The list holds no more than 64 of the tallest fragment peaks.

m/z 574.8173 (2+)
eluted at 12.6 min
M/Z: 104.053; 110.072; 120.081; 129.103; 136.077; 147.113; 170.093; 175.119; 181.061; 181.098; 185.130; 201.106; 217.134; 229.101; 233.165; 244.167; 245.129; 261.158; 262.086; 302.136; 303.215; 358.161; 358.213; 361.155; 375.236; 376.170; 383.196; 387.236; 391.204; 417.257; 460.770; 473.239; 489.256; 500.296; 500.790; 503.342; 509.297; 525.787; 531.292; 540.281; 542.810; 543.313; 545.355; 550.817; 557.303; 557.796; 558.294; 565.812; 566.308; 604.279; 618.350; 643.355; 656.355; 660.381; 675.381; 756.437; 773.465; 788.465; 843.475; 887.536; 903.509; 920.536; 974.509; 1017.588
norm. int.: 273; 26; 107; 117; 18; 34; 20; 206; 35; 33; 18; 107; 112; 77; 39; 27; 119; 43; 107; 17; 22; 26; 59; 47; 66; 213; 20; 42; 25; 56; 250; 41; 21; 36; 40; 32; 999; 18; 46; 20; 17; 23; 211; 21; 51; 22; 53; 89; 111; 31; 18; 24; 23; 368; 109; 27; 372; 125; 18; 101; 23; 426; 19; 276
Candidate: MPFIDKNKR
Match probability: 99%
Lower-ranked matches: nothing close
Calculated mass: 1147.6172 Da
Bonds covered: 8 of 8
Protein: Glyceraldehyde-3-phosphate ferredoxin oxidoreductase (MMP0945, Q6LYP3)
Protein's organism: Methanococcus maripaludis
Neutral mass: 1147.620 Da
Peak identities:
M immonium: 104.053
F immonium: 120.081
y1: 175.119
a2: 201.106
internal PF-CO: 217.134
b2: 229.101
internal FI-CO: 233.165
internal PF: 245.129
internal FI: 261.158
y2: 303.215
b3-H2O: 358.161
internal PFI: 358.213
b3: 376.170
y6++: 387.236
y3: 417.257
y7++: 460.770
internal PFID: 473.239
b4: 489.256
y8-H2O++: 500.296
y8++: 509.297
y4: 545.355
prec-H2O++: 565.812
prec-NH3++: 566.308
b5: 604.279
y5-NH3: 643.355
y5: 660.381
y6-NH3: 756.437
y6: 773.465
y7-NH3: 903.509
y7: 920.536
b8: 974.509
y8: 1017.588

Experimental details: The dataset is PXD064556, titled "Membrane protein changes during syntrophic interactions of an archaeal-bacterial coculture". Species in the dataset: Nitratidesulfovibrio vulgaris str. Hildenborough and Methanococcus maripaludis S2. Recorded for this sample: treatment: monoculture; material: whole cells; medium: CCMA medium, anaerobic, 37 °C; time: stationary phase. Proteins were proteolysed with trypsin. These are HCD spectra acquired on Orbitrap Exploris 480.